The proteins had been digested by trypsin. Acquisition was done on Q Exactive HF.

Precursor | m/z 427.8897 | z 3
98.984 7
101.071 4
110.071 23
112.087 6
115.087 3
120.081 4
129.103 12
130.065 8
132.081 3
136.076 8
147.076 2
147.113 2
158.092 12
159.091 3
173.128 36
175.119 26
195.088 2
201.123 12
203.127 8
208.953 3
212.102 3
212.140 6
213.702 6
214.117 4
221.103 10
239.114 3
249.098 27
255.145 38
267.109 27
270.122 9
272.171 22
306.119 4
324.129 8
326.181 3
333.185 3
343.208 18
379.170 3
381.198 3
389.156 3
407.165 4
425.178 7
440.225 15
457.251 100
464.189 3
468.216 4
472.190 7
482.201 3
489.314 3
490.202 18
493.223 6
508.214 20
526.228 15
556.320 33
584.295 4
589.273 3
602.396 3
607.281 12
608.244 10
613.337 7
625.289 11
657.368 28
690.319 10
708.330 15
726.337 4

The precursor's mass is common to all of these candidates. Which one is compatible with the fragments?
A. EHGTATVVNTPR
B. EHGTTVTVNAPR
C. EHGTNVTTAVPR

EHGTTVTVNAPR, option B.

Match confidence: confident
Annotated peaks: 110.071 [imm H]; 112.087 [imm R-NH3]; 158.092 [y1-NH3]; 173.128 [int(TV-CO)]; 175.119 [y1]; 195.088 [int(HG)]; 201.123 [int(TV)]; 214.117 [int(VN)]; 239.114 [a2]; 249.098 [b2-H2O]; 255.145 [y2-NH3]; 267.109 [b2]; 272.171 [y2]; 306.119 [b3-H2O]; 324.129 [b3]; 326.181 [y3-NH3]; 343.208 [y3]; 407.165 [b4-H2O]; 425.178 [b4]; 440.225 [y4-NH3]; 457.251 [y4]; 508.214 [b5-H2O]; 526.228 [b5]; 556.320 [y5]; 607.281 [b6-H2O]; 625.289 [b6]; 657.368 [y6]; 708.330 [b7-H2O]; 726.337 [b7]